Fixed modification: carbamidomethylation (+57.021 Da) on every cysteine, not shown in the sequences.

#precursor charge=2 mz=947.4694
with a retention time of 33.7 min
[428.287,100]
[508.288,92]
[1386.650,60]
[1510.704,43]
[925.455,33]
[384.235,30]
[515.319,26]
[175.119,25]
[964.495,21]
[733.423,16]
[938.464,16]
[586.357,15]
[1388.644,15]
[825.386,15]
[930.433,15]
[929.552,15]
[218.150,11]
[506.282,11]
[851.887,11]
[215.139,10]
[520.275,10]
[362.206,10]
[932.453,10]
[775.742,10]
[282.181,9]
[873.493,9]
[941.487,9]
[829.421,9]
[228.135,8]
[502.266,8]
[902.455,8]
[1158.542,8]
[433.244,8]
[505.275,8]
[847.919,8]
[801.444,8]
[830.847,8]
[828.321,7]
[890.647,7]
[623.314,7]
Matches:
1) VQRPCTSTPMIDSFVR (high)
PTMs: only the fixed ones | Molecular formula: C80H132N24O25S2 | Calculated monoisotopic mass: 1892.9237 Da | Precursor error: +0.3 ppm | Explained intensity: 43% | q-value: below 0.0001 | From protein: Ubiquitin carboxyl-terminal hydrolase 10 (USP10, Q14694) | Organism: Homo sapiens
What each peak is: 175.119 [y(1)]; 228.135 [b(2)]; 384.235 [b(3)]; 508.288 [y(4)]; 623.314 [y(5)]; 825.386 [y(14)-NH3 2+]; 938.464 [precursor-H2O 2+]; 964.495 [y(8)]; 1158.542 [b(10)]; 1386.650 [b(12)]; 1510.704 [y(13)]

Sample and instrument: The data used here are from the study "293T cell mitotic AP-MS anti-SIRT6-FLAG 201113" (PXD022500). Sample origin: Homo sapiens. Sample details: strain: HEK293T; material: cells; treatment: paclitaxel (mitotic arrest); time: mitosis; medium: DMEM with 10% fetal bovine serum; extract: anti-FLAG immunoprecipitation, in-gel digest. The proteins underwent trypsin digestion. Fragment spectra were generated by HCD and measured on Q Exactive HF.